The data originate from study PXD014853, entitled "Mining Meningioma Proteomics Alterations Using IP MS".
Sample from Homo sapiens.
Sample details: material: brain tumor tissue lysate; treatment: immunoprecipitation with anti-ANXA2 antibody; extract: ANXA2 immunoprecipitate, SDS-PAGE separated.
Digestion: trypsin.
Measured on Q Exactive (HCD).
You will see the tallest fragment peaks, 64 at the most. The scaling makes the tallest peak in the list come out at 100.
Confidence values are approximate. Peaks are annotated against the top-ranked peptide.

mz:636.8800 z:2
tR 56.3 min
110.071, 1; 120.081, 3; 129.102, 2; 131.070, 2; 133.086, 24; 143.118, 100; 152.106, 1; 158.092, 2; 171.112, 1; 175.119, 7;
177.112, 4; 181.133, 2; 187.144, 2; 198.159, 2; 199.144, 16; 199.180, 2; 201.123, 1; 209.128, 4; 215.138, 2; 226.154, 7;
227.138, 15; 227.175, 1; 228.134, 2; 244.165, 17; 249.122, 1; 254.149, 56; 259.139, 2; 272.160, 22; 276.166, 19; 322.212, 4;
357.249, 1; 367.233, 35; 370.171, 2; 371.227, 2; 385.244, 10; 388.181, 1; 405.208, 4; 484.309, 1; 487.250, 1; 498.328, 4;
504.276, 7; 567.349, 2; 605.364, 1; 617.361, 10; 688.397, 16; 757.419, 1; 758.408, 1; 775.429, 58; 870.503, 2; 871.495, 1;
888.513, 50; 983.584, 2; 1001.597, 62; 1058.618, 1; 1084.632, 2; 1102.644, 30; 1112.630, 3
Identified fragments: 175.119 -> y1 +R, 276.166 -> y2 +T, 405.208 -> y3 +E, 504.276 -> y4 +V, 617.361 -> y5 +L, 688.397 -> y6 +A, 775.429 -> y7 +S, 888.513 -> y8 +L, 1001.597 -> y9 +L, 1102.644 -> y10 +T, 171.112 -> b1 +[+57.0215]-I, 272.160 -> b2 +T, 385.244 -> b3 +L, 498.328 -> b4 +L, 158.092 -> y1-NH3, 259.139 -> y2-NH3, 388.181 -> y3-NH3, 487.250 -> y4-NH3, 757.419 -> y7-H2O, 758.408 -> y7-NH3, 870.503 -> y8-H2O, 983.584 -> y9-H2O, 1084.632 -> y10-H2O, 254.149 -> b2-H2O, 367.233 -> b3-H2O, 567.349 -> b5-H2O, 143.118 -> a1, 244.165 -> a2, 357.249 -> a3, 187.144 -> internal-TL-CO, 199.180 -> internal-LL-CO, 201.123 -> internal-LS, 215.138 -> internal-TL, 227.175 -> internal-LL, 371.227 -> internal-SALV
Candidate sequences:
1. [+57.0215]-ITLLSALVETR | fairly high
Molecular formula: C56H101N15O18
Calculated mass: 1271.7449 Da
Bond coverage: 10 of 10
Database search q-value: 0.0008
From protein: Alpha-1-antichymotrypsin (SERPINA3, P01011)
Location: 380-390
Taxon: Homo sapiens
Measured neutral mass: 1271.745 Da
Order not fixed by the main ion series: none